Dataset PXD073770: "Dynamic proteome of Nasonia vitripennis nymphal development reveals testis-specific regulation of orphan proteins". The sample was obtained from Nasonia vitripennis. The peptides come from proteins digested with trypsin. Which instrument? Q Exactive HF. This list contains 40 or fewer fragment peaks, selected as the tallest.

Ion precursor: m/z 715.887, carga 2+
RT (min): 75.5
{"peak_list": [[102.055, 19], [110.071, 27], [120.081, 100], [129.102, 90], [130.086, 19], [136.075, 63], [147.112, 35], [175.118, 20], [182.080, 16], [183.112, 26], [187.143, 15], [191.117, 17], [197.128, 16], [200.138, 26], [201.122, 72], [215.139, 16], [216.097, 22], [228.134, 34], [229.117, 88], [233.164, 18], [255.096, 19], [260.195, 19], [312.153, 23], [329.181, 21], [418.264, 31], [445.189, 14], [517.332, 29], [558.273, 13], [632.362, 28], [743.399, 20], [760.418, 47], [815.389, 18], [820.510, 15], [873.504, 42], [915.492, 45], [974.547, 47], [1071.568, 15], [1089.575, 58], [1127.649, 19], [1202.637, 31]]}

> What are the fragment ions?
147.112: y1 | 260.195: y2 | 418.264: y4 | 517.332: y5 | 632.362: y6 | 760.418: y7 | 873.504: y8 | 974.547: y9 | 1089.575: y10 | 229.117: b2 | 558.273: b5 | 129.102: y1-H2O | 130.086: y1-NH3 | 1071.568: y10-H2O | 201.122: a2 | 187.143: internal TL-CO | 197.128: internal TL-H2O | 215.139: internal TL | 445.189: internal DIDT

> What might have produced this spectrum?
LDIDTLQDVGTLK (90%)

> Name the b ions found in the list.
b2 and b5.

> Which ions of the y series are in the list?
y1, y2, y4, y5, y6, y7, y8, y9 and y10.

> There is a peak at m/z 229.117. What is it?
m/z 229.117 represents b2, namely the first 2 residues (LD), charge 1+.